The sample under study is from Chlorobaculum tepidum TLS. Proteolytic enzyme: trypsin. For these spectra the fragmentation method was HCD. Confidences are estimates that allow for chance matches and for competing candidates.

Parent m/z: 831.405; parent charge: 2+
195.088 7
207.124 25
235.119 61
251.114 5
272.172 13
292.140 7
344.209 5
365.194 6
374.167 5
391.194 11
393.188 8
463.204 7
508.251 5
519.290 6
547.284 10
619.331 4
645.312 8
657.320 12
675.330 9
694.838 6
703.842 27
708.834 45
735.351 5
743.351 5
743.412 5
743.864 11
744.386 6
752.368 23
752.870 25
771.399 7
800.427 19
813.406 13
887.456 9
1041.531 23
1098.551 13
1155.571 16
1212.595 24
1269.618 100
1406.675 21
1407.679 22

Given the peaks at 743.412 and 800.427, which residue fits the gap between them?
They sit 57.015 apart, and that matches glycine (G) (residue mass 57.021).

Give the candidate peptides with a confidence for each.
SAPHGGGGPGSGPVGVSER (0.99)

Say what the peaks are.
195.088: internal-HG; 207.124: internal-PH-CO; 235.119: internal-PH; 292.140: internal-PHG; 365.194: a_4+; 374.167: y_3-NH3+; 391.194: y_3+; 393.188: b_4+; 463.204: internal-PHGGGG; 547.284: y_5+; 694.838: y_16-H2O++; 703.842: y_16++; 743.412: y_7+; 752.368: y_17++; 752.870: y_17++ 13C; 800.427: y_8+; 887.456: y_9+; 1041.531: y_11+; 1098.551: y_12+; 1155.571: y_13+; 1212.595: y_14+; 1269.618: y_15+; 1406.675: y_16+; 1407.679: y_16+ 13C

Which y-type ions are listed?
y3, y5, y7, y8, y9, y11, y12, y13, y14, y15, y16 and y17.

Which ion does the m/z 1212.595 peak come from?
The peak at m/z 1212.595 is y_14+: the last 14 residues (GGGPGSGPVGVSER), charge 1+.

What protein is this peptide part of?
Probable glycine dehydrogenase (decarboxylating) subunit 2 (gcvPB, Q8KAN3), residues 272 to 290.